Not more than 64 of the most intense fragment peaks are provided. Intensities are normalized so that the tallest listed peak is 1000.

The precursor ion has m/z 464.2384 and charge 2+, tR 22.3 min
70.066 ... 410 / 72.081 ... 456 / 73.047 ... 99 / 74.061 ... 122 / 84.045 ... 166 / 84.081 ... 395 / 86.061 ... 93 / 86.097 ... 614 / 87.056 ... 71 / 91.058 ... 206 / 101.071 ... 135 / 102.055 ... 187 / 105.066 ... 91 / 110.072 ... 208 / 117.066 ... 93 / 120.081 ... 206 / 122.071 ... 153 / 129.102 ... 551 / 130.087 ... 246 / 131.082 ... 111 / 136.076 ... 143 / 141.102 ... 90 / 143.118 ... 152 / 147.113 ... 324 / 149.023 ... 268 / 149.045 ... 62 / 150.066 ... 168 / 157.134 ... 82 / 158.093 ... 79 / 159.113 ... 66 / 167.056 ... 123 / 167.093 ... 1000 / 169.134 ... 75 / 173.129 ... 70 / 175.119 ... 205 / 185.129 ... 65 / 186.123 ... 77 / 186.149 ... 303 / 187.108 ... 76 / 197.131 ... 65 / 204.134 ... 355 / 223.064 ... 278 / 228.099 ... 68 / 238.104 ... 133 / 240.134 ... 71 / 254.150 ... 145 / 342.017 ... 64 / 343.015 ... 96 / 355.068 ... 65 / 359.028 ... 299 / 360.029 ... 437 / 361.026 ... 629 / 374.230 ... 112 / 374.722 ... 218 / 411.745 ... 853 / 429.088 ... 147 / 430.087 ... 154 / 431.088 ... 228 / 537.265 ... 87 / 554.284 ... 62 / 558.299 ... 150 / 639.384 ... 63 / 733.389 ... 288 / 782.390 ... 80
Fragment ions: 70.066 = immonium P; 72.081 = immonium V; 84.045 = immonium E-H2O; 84.081 = immonium K-NH3; 102.055 = immonium E; 110.072 = immonium H; 120.081 = immonium F; 129.102 = y1-H2O+; 130.087 = y1-NH3+; 147.113 = y1+; 167.093 = a1+; 186.123 = y2-H2O+; 187.108 = y2-NH3+; 204.134 = y2+; 254.150 = internal-PVG; 537.265 = y5+; 733.389 = y7+
Assignment: (cam)-HPVGFEGK (leaning, 65%); else H(cam)PVGFEGK (doubtful, 10%)
Too few site-determining ions to place the modification firmly.
Observed mass: 926.462 Da

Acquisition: Proteins were subjected to digestion with trypsin. Precursor fragmentation: HCD.